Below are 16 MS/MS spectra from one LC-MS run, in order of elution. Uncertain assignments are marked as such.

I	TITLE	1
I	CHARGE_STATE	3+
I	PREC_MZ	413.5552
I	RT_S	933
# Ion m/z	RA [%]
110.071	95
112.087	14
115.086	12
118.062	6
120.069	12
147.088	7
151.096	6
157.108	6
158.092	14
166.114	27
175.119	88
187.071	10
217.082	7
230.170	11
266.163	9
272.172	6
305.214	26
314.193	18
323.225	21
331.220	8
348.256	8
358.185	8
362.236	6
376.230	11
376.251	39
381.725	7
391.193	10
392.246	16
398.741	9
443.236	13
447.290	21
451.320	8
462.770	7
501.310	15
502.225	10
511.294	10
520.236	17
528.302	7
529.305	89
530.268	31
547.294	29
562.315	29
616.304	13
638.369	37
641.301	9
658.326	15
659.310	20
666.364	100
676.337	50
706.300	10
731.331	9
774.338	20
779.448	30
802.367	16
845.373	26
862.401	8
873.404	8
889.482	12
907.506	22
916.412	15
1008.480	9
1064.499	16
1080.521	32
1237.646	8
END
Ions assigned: 175.12 -> y1 +R | 547.29 -> y4 +ERS | 676.34 -> y5 +E | 862.40 -> y7 +AD | 376.25 -> b1 +(tmtpro)-A | 447.29 -> b2 +A | 562.32 -> b3 +D | 157.11 -> y1-H2O | 158.09 -> y1-NH3 | 530.27 -> y4-NH3 | 658.33 -> y5-H2O | 659.31 -> y5-NH3 | 774.34 -> y6-NH3 | 845.37 -> y7-NH3 | 348.26 -> a1 | 1237.65 -> parent | 502.23 -> internal EERS | 112.09 -> Imm-R-NH3 | 305.21 -> cleaved tag
Candidate: (tmtpro)-AADEERSR via the M+1 peak [likely, 80%]

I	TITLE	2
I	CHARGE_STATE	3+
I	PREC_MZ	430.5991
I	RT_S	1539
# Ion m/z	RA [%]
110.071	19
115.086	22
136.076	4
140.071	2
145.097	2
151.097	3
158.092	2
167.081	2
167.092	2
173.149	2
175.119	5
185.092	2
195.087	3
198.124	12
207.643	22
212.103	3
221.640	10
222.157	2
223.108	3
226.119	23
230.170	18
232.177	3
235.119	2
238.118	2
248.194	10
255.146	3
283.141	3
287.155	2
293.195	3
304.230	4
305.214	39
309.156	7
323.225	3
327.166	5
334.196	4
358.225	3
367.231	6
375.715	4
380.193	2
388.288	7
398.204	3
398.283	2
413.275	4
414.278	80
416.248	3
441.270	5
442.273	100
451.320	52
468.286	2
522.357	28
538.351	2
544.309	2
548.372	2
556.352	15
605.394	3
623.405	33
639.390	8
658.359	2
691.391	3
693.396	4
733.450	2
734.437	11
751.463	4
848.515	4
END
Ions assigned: none
Candidate: none found

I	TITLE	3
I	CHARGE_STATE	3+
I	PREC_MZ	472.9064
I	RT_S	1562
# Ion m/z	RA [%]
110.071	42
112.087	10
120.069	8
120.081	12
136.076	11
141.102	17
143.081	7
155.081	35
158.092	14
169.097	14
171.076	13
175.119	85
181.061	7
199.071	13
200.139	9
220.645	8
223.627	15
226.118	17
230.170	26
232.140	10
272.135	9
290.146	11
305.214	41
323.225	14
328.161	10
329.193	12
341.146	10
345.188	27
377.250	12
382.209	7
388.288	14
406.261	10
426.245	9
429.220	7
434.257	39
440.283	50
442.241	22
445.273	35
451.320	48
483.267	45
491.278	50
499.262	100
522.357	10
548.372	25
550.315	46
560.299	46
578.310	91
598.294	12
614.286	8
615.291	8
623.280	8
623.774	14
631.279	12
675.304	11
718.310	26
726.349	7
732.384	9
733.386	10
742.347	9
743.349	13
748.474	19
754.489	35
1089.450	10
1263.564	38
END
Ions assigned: 175.12 -> y1 +R | 232.14 -> y2 +G | 345.19 -> y3 +P(ox) | 442.24 -> y4 +P | 499.26 -> y5 +G | 614.29 -> y6 +D | 742.35 -> y8 +GA | 434.26 -> b1 +(tmtpro)-E | 491.28 -> b2 +G | 578.31 -> b3 +S | 732.38 -> b5 +PG | 158.09 -> y1-NH3 | 328.16 -> y3-NH3 | 560.30 -> b3-H2O | 406.26 -> a1 | 550.32 -> a3 | 143.08 -> internal P(ox)G-CO | 155.08 -> internal PG | 171.08 -> internal P(ox)G | 226.12 -> internal PGA | 341.15 -> internal PGAD | 112.09 -> Imm-R-NH3 | 305.21 -> cleaved tag
Candidate: (tmtpro)-EGSPGADGPP(ox)GR [likely, 70%]

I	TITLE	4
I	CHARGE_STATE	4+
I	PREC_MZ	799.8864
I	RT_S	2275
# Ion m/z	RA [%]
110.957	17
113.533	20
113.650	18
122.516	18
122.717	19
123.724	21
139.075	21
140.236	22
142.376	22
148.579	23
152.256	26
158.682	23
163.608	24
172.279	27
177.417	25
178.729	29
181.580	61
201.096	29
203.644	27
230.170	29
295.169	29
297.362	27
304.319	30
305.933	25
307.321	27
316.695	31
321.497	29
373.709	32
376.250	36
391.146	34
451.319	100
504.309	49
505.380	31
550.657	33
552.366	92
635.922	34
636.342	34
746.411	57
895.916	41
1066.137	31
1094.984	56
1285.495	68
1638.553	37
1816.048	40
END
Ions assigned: 451.32 -> y1 +K(tmtpro) | 552.37 -> y2 +T | 376.25 -> b1 +(tmtpro)-A | 504.31 -> b2 +Q | 746.41 -> b5 +GGQ | 895.92 -> b16(2+) | 1094.98 -> b20(2+)
Candidate: (tmtpro)-AQGGQASEEGADRN(deam)GGPGEDAAEGQTK(tmtpro) [probable, 85%]
Chemical formula: C116[13C]14H208N36[15N]4O53 | Mass error: +0.1 ppm | Bond coverage: 7 of 26 | Source protein: Cell growth-regulating nucleolar protein (Lyar, Q08288) | Taxon: Mus musculus | Stretches of unproven order: G3-Q5, A6-G16, P17-D20, A21-Q25

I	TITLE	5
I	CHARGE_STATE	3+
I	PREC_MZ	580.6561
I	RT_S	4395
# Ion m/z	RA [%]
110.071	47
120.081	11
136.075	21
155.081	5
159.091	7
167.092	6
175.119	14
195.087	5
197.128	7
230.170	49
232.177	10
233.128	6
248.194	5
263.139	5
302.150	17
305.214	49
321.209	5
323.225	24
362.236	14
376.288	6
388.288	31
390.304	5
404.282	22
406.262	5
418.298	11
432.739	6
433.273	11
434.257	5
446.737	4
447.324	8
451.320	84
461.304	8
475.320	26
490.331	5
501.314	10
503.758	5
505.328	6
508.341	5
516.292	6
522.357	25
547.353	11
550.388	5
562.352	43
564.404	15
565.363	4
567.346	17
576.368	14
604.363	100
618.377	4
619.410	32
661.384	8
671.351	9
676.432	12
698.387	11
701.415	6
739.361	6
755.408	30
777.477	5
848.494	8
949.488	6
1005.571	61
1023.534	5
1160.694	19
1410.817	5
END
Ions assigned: 302.15 -> y2 +PW | 848.49 -> y5 +GGK(tmtpro) | 404.28 -> b1 +(tmtpro)-V | 567.35 -> b2 +Y | 698.39 -> b3 +M | 755.41 -> b4 +G | 446.74 -> b5(2+) +H | 949.49 -> b6 +G | 503.76 -> b7(2+) +G | 376.29 -> a1 | 110.07 -> Imm-H | 136.08 -> Imm-Y | 159.09 -> Imm-W | 305.21 -> cleaved tag
Candidate: (tmtpro)-VYMGHGGK(tmtpro)PW [probable, 90%]
Chemical formula: C69[13C]14H124N16[15N]4O18S | Mass error: -0.5 ppm | Bond coverage: 8 of 9 | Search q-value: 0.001 | Source protein: Cytosolic non-specific dipeptidase (Cndp2, Q9D1A2) | Taxon: Mus musculus | Stretches of unproven order: P9-W10

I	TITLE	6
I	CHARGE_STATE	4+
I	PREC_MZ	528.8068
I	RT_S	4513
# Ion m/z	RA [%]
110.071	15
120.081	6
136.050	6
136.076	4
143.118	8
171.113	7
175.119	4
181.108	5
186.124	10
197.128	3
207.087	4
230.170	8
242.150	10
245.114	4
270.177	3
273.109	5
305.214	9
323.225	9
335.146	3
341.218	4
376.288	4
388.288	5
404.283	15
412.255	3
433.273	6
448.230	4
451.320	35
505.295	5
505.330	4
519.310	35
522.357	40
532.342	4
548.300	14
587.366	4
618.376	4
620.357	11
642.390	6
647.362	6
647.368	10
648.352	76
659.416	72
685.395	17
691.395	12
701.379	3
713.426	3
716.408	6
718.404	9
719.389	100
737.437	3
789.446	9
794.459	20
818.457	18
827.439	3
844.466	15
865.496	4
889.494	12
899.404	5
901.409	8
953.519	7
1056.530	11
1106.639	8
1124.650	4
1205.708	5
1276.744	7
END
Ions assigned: 451.32 -> y1 +K(tmtpro) | 522.36 -> y2 +A | 659.42 -> y3 +H | 1124.65 -> y7 | 404.28 -> b1 +(tmtpro)-V | 519.31 -> b2 +D | 648.35 -> b3 +E | 719.39 -> b4 +A | 818.46 -> b5 +V | 889.49 -> b6 +A | 505.33 -> y2-NH3 | 642.39 -> y3-NH3 | 794.46 -> y4-H2O | 701.38 -> b4-H2O | 718.40 -> b11-H2O(2+) | 376.29 -> a1 | 620.36 -> a3 | 691.40 -> a4 | 143.12 -> internal AV-CO | 171.11 -> internal AV | 242.15 -> internal LQ | 341.22 -> internal VLQ | 412.26 -> internal AVLQ | 110.07 -> Imm-H | 305.21 -> cleaved tag
Candidate: (tmtpro)-VDEAVAVLQAH(ox)HAK(tmtpro) [likely, 75%]

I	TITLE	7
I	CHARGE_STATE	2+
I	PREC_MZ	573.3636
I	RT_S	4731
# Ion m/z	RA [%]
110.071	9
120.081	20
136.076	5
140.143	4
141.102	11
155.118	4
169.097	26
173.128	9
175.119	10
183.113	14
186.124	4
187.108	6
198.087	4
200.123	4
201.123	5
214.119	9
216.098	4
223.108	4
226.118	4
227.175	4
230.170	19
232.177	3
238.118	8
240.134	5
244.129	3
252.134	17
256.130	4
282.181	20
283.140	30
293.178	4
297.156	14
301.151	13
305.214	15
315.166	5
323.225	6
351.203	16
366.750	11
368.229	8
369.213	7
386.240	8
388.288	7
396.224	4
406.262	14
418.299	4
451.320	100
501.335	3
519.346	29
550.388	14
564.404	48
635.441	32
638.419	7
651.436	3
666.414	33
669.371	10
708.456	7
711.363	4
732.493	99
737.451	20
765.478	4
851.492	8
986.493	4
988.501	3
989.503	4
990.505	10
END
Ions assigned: 451.32 -> y1 +K(tmtpro) | 564.40 -> y2 +L | 635.44 -> y3 +A | 732.49 -> y4 +P | 366.75 -> y4(2+) | 214.12 -> b3 +GGV | 301.15 -> b4 +S | 283.14 -> b4-H2O | 396.22 -> b5-H2O | 186.12 -> a3 | 141.10 -> internal PA-CO | 169.10 -> internal PA | 173.13 -> internal SL-CO | 183.11 -> internal SL-H2O | 187.11 -> internal VS | 201.12 -> internal SL | 226.12 -> internal GVS-H2O | 244.13 -> internal GVS | 282.18 -> internal LPA | 369.21 -> internal SLPA | 305.21 -> cleaved tag
Candidate: GGVSLPALK(tmtpro) [confident, 99%]
Chemical formula: C46[13C]7H93N11[15N]2O14 | Mass error: -1.2 ppm | Bond coverage: 6 of 8 | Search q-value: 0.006 | Stretches of unproven order: G1-V3

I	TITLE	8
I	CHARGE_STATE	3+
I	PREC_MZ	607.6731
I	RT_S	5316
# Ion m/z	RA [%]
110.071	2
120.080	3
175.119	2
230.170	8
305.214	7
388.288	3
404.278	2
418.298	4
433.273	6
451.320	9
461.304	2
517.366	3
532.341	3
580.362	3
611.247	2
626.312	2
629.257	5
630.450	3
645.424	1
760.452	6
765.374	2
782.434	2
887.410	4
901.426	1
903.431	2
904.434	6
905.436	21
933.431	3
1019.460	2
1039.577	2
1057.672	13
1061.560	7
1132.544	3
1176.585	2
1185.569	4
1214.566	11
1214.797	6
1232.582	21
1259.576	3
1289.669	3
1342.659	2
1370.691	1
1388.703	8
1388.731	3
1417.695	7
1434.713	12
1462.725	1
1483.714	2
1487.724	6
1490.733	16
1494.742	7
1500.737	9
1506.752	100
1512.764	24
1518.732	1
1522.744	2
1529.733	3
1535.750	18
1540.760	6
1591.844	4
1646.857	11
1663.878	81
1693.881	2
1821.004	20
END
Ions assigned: 451.32 -> y1 +K(tmtpro) | 580.36 -> y2 +E | 1039.58 -> y6 | 1176.59 -> y7 +D(na) | 1289.67 -> y8 +L | 1388.73 -> y9 +V | 433.27 -> b1 +(tmtpro)-Q | 532.34 -> b2 +V | 645.42 -> b3 +L | 782.43 -> b4 +D(na) | 1370.69 -> b9 | 1821.00 -> parent | 305.21 -> cleaved tag
Candidate: (tmtpro)-QVLDNLTMEK(tmtpro) with a sodium ion in place of a proton (+21.982 Da) (unlocalised) [possible, 40%]

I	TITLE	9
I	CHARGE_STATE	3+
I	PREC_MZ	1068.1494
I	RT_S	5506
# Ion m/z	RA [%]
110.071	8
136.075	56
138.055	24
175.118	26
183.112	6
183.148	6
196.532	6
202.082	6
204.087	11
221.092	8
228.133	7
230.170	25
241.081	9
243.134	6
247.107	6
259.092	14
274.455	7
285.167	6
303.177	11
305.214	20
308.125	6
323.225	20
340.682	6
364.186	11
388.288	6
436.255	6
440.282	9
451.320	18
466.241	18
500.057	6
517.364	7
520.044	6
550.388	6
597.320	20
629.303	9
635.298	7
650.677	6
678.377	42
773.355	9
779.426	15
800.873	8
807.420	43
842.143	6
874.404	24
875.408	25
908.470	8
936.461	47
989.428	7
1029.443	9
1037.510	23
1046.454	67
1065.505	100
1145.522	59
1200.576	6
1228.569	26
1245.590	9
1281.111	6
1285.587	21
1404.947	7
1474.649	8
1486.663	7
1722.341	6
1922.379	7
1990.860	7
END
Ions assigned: 175.12 -> y1 +R | 303.18 -> y2 +Q | 466.24 -> y3 +Y | 629.30 -> y4 +Y | 773.36 -> y6 +SG | 874.40 -> y7 +T | 989.43 -> y8 +D | 1046.45 -> y9 +G | 1145.52 -> y10 +V | 1474.65 -> y13 +DDV | 678.38 -> b3 +(tmtpro)-Q(-nh3)VY | 807.42 -> b4 +E | 936.46 -> b5 +E | 1065.51 -> b6 +E | 1228.57 -> b7 +Y | 1285.59 -> b8 +G | 1486.66 -> b10 +SN | 285.17 -> y2-H2O | 779.43 -> a4 | 908.47 -> a5 | 1037.51 -> a6 | 1200.58 -> a7 | 202.08 -> internal SN | 221.09 -> internal YG | 228.13 -> internal NL | 241.08 -> internal EE-H2O | 243.13 -> internal LE | 259.09 -> internal EE | 308.13 -> internal YGS | 136.08 -> Imm-Y | 305.21 -> cleaved tag | 875.41 -> y7+i
Candidate: (tmtpro)-Q(-nh3)VYEEEYGSNLEDDVVGDTSGYYQR [likely, 70%]

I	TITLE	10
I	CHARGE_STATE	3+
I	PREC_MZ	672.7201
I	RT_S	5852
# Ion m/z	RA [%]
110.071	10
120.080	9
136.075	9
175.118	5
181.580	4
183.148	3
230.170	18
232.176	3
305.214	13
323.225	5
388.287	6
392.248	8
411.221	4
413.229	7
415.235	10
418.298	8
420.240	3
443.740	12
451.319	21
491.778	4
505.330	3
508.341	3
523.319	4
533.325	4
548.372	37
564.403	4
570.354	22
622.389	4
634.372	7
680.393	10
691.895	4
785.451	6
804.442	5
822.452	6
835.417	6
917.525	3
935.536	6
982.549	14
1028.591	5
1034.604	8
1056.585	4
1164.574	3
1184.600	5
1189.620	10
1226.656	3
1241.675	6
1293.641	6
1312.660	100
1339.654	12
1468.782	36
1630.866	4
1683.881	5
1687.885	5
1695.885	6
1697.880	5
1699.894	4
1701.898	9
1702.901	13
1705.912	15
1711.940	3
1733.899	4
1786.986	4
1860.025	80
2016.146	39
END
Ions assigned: 451.32 -> y1 +K(tmtpro) | 548.37 -> y2 +P | 982.55 -> y6 | 491.78 -> y6(2+) | 691.90 -> y10(2+) | 392.25 -> b1 +(tmtpro)-S | 505.33 -> b2 +L | 634.37 -> b3 +E | 822.45 -> b5 +TS | 935.54 -> b6 +L | 1034.60 -> b7 +V | 1468.78 -> b11 | 804.44 -> b5-H2O | 917.53 -> b6-H2O | 2016.15 -> parent | 305.21 -> cleaved tag
Candidate: (tmtpro)-SLETSLVPLSDPK(tmtpro) with a sodium ion in place of a proton (+21.982 Da); the site is not settled [probable, 90%]
Source protein: Galactokinase (Galk1, Q9R0N0) | Taxon: Mus musculus

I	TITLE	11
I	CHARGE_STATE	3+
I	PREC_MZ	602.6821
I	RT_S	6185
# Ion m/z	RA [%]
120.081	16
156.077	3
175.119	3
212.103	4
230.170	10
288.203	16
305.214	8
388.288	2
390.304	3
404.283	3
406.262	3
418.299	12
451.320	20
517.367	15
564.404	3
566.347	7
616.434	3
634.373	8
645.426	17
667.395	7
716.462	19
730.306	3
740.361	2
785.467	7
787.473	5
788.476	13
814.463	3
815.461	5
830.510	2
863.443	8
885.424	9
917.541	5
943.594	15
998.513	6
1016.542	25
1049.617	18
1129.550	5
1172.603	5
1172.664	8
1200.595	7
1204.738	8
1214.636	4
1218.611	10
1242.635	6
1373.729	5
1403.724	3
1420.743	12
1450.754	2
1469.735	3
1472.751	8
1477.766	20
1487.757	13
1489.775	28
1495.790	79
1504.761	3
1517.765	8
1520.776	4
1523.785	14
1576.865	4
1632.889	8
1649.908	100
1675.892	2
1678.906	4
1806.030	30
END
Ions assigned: 451.32 -> y1 +K(tmtpro) | 564.40 -> y2 +I | 1172.66 -> y7 | 406.26 -> b1 +(tmtpro)-T | 634.37 -> b3 +LD | 885.42 -> b5 +ND(na) | 998.51 -> b6 +I | 1129.55 -> b7 +M | 1242.64 -> b8 +L | 1214.64 -> a8 | 1806.03 -> parent | 305.21 -> cleaved tag
Candidate: (tmtpro)-TLDNDIMLIK(tmtpro), carrying a sodium ion in place of a proton (+21.982 Da) at an undetermined site [possible, 40%]

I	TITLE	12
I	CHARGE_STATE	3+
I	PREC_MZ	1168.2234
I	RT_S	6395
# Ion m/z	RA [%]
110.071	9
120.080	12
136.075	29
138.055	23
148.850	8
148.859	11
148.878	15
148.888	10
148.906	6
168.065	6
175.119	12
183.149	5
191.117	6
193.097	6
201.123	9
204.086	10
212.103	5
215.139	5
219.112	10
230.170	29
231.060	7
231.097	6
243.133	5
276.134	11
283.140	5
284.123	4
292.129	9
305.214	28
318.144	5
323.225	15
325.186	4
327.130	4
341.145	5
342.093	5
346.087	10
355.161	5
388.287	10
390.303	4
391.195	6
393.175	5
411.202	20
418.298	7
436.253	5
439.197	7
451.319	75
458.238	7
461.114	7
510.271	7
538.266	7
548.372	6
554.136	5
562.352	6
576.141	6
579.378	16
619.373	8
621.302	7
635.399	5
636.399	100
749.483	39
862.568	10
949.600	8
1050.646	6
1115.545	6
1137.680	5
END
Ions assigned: 451.32 -> y1 +K(tmtpro) | 579.38 -> y2 +Q | 636.40 -> y3 +G | 749.48 -> y4 +L | 862.57 -> y5 +L | 949.60 -> y6 +S | 1050.65 -> y7 +T | 1137.68 -> y8 +S | 219.11 -> b2 +FA | 276.13 -> b3 +G | 439.20 -> b4 +Y | 538.27 -> b5 +V | 562.35 -> y2-NH3 | 619.37 -> y3-NH3 | 621.30 -> b6-H2O | 191.12 -> a2 | 411.20 -> a4 | 510.27 -> a5 | 201.12 -> internal VT | 215.14 -> internal EL-CO | 231.06 -> internal DD | 231.10 -> internal TE | 243.13 -> internal EL | 292.13 -> internal AGY | 346.09 -> internal DDD | 391.20 -> internal AGYV | 461.11 -> internal DDDD | 120.08 -> Imm-F | 136.08 -> Imm-Y | 305.21 -> cleaved tag
Candidate: FAGYVTSIAATELEDDDDDYSSSTSLLGQK(tmtpro) [probable, 90%]
Chemical formula: C145[13C]7H233N33[15N]2O59 | Mass error: +0.0 ppm | Bond coverage: 12 of 29 | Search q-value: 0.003 | Source protein: Splicing factor 3B subunit 1 (Sf3b1, Q99NB9) | Taxon: Mus musculus | Stretches of unproven order: F1-A2, T6-S22

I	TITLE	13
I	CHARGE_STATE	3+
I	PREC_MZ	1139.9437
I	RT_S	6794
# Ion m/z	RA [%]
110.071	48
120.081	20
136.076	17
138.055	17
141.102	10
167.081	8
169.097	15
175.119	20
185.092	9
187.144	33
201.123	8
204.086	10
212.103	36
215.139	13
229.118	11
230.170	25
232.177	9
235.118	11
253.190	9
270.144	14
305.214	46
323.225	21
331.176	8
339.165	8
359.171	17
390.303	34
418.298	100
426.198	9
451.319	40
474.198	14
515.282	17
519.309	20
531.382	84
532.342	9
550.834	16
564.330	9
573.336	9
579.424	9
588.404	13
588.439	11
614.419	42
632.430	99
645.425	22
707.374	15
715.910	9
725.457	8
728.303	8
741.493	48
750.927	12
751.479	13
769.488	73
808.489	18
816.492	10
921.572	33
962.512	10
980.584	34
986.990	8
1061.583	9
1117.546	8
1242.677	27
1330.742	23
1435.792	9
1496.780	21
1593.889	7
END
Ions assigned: 451.32 -> y1 +K(tmtpro) | 816.49 -> y4 +AFF | 418.30 -> b1 +(tmtpro)-L | 532.34 -> b2 +N | 645.43 -> b3 +L | 808.49 -> b4 +Y | 921.57 -> b5 +L | 573.34 -> b7(2+) +HS | 1330.74 -> b9 +GQ | 750.93 -> b11(2+) +VA | 564.33 -> b7-H2O(2+) | 390.30 -> a1 | 110.07 -> Imm-H | 120.08 -> Imm-F | 136.08 -> Imm-Y | 305.21 -> cleaved tag
Candidate: (tmtpro)-LNLYLHSGQVALAN(deam)QC(cam)LSQADAFFK(tmtpro) [possible, 45%] / (tmtpro)-LNLYLHSGQVALANQC(cam)LSQ(deam)ADAFFK(tmtpro) [unlikely, 20%] / (tmtpro)-LNLYLHSGQVALANQ(deam)C(cam)LSQADAFFK(tmtpro) [unlikely, 10%] / (tmtpro)-LNLYLHSGQVALANQC(cam)LSQADAFFK(tmtpro) via the M+1 peak [unlikely, 5%]
The 1 Da shift has two readings: isotope or deamidation.

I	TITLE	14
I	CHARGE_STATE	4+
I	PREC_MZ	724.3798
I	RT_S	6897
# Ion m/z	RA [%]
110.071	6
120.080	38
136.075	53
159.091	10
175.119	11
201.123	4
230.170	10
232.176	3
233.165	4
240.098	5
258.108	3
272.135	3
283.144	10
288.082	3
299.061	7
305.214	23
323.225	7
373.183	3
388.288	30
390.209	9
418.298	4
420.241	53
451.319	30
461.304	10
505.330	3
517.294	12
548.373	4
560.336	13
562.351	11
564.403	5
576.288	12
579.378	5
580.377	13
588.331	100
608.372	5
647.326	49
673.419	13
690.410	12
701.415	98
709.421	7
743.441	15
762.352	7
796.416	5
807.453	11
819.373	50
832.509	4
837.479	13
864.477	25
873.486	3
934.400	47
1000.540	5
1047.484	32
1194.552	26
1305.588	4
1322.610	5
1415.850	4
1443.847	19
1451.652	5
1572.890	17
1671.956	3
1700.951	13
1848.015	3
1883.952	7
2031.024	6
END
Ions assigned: 175.12 -> y1 +R | 390.21 -> y3 +TN | 576.29 -> y4 +W | 647.33 -> y5 +A | 762.35 -> y6 +D | 819.37 -> y7 +G | 934.40 -> y8 +D | 1047.48 -> y9 +L | 1194.55 -> y10 +F | 1322.61 -> y11 +Q | 1451.65 -> y12 +E | 1883.95 -> y13 +K(tmtpro) | 2031.02 -> y14 +F | 420.24 -> b1 +(tmtpro)-D | 517.29 -> b2 +P | 588.33 -> b3 +A | 701.42 -> b4 +I | 864.48 -> b5 +Y | 1443.85 -> b7 +FK(tmtpro) | 1572.89 -> b8 +E | 1700.95 -> b9 +Q | 1848.02 -> b10 +F | 272.14 -> y2-NH3 | 373.18 -> y3-NH3 | 1305.59 -> y11-NH3 | 560.34 -> a3 | 673.42 -> a4 | 1415.85 -> a7 | 240.10 -> internal EQ-H2O | 258.11 -> internal EQ | 288.08 -> internal DGD | 562.35 -> internal K(tmtpro)E | 580.38 -> internal FK(tmtpro) | 690.41 -> internal K(tmtpro)EQ | 709.42 -> internal FK(tmtpro)E | 743.44 -> internal YFK(tmtpro) | 837.48 -> internal FK(tmtpro)EQ | 120.08 -> Imm-F | 136.08 -> Imm-Y | 159.09 -> Imm-W | 305.21 -> cleaved tag
Candidate: (tmtpro)-DPAIYFK(tmtpro)EQFLDGDAWTNR [confident, 99%]
Chemical formula: C121[13C]14H198N28[15N]4O38 | Mass error: +0.2 ppm | Bond coverage: 17 of 18 | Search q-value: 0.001 | Source protein: Calreticulin (Calr, P14211) | Taxon: Mus musculus | Stretches of unproven order: T17-N18

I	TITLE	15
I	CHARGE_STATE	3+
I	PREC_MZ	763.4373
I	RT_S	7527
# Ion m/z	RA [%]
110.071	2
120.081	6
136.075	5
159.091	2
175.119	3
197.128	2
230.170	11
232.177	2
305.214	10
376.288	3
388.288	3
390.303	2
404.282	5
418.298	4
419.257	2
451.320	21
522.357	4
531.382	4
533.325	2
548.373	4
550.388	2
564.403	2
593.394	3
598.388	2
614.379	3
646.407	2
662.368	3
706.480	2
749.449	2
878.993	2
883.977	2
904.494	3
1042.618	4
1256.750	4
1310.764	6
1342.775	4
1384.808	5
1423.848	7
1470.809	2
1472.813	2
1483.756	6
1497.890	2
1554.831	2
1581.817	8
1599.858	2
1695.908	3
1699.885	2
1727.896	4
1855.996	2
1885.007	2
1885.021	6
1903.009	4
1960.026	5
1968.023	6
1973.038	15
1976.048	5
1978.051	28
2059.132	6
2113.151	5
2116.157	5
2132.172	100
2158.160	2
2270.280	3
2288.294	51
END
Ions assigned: none
Candidate: not identified

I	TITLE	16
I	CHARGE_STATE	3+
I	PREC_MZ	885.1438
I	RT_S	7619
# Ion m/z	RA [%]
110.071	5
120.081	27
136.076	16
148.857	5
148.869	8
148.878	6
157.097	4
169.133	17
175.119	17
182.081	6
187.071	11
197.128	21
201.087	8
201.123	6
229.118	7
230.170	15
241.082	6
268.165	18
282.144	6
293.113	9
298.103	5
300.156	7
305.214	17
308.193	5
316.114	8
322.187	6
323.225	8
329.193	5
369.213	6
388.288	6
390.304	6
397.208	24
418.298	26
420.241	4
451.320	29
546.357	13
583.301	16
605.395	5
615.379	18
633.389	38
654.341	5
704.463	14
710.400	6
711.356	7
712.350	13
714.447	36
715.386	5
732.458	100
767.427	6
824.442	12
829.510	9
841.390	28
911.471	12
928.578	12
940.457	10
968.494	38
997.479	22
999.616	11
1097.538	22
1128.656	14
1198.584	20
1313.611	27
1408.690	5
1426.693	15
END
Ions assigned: 175.12 -> y1 +R | 322.19 -> y2 +F | 583.30 -> y4 +NF | 711.36 -> y5 +Q | 824.44 -> y6 +I | 911.47 -> y7 +S | 968.49 -> y8 +G | 1097.54 -> y9 +E | 1198.58 -> y10 +T | 1313.61 -> y11 +D | 1426.69 -> y12 +L | 418.30 -> b1 +(tmtpro)-I | 546.36 -> b2 +Q | 633.39 -> b3 +S | 732.46 -> b4 +V | 829.51 -> b5 +P | 928.58 -> b6 +V | 999.62 -> b7 +A | 1128.66 -> b8 +E | 1408.69 -> y12-H2O | 615.38 -> b3-H2O | 714.45 -> b4-H2O | 390.30 -> a1 | 605.40 -> a3 | 704.46 -> a4 | 169.13 -> internal VP-CO | 187.07 -> internal EG | 197.13 -> internal VP | 201.09 -> internal AE | 201.12 -> internal SI | 229.12 -> internal EV | 268.17 -> internal PVA | 282.14 -> internal VAE-H2O | 300.16 -> internal VAE | 397.21 -> internal PVAE | 120.08 -> Imm-F | 305.21 -> cleaved tag
Candidate: (tmtpro)-IQSVPVAEVLDTEGSIQNFFR [confident, 99%]
Chemical formula: C113[13C]7H190N28[15N]2O37 | Mass error: +0.5 ppm | Bond coverage: 19 of 20 | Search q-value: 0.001 | Source protein: Phosphatidylinositol 3-kinase catalytic subunit type 3 (Pik3c3, Q6PF93) | Taxon: Mus musculus | Stretches of unproven order: N18-F19

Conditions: This sample is of Mus musculus origin. The sample: material: chondrocytes; extract: total protein (unenriched); fraction: 07. The digestion used trypsin. The mass spectrometer was Orbitrap Fusion Lumos.